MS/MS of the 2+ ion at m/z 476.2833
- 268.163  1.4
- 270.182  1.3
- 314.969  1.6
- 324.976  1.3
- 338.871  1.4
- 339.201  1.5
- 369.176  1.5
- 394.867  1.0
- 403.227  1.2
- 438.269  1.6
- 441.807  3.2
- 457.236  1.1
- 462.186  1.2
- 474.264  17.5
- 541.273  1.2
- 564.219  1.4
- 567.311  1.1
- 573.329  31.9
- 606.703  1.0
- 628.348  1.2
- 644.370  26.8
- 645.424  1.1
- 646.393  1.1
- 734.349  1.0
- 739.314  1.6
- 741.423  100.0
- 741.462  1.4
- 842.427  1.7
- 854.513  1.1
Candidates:
  PLPAVAVER: firm, 99%
Mods: none; Elemental formula: C43H74N12O12; Theoretical neutral mass: 950.5549 Da; Explained intensity: 89%; Bonds covered: 6 of 8; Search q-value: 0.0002; Taxon: Caulobacter vibrioides; Precursor neutral mass: 950.552 Da
Marked peaks:
internal-PAV: 268.163
internal-VAV: 270.182
internal-PAVA: 339.201
y_3: 403.227
internal-PAVAV: 438.269
y_4-17: 457.236
y_4: 474.264
internal-PAVAVE: 567.311
y_5: 573.329
y_6: 644.370
y_7: 741.423
y_8: 854.513

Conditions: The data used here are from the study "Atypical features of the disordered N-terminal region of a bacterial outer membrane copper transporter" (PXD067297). The sample comes from Caulobacter vibrioides NA1000. Digested with trypsin. Instrument of acquisition: timsTOF Pro.